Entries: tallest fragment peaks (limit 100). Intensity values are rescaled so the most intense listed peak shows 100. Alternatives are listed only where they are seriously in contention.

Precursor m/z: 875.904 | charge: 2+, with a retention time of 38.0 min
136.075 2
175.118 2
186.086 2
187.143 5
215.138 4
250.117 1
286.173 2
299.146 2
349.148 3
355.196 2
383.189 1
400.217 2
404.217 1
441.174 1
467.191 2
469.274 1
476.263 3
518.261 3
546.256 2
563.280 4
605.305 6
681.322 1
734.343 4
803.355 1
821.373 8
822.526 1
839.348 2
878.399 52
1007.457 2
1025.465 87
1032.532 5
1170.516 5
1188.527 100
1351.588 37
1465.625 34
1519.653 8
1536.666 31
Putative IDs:
1. TLANYYFGSEEAMVR (0.99)
PTMs: none | Theoretical neutral mass: 1749.8032 Da | Intensity explained: 95% | Precursor neutral mass: 1749.793 Da
Peak identities: 175.118 y1, 476.263 y4, 605.305 y5, 734.343 y6, 821.373 y7, 878.399 y8, 1025.465 y9, 1188.527 y10, 1351.588 y11, 1465.625 y12, 1536.666 y13, 215.138 b2, 286.173 b3, 400.217 b4, 563.280 b5, 1007.457 y9-H2O, 1170.516 y10-H2O, 1519.653 y13-NH3, 383.189 b4-NH3, 546.256 b5-NH3, 187.143 a2, 186.086 internal-AN, 349.148 internal-ANY, 441.174 internal-NYY, 136.075 imm Y

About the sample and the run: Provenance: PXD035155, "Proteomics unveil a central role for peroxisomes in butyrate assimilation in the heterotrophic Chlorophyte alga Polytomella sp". Sample: Polytomella sp. SAG 198.80. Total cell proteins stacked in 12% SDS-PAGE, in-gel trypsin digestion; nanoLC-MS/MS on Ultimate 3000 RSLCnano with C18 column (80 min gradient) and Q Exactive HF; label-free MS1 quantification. Conditions of this sample: strain: SAG 198.80; material: cells; medium: HAP medium with acetate (1 gC/L); time: exponential growth phase. The protein sample was treated with trypsin for digestion. The instrument in this experiment was Q Exactive HF.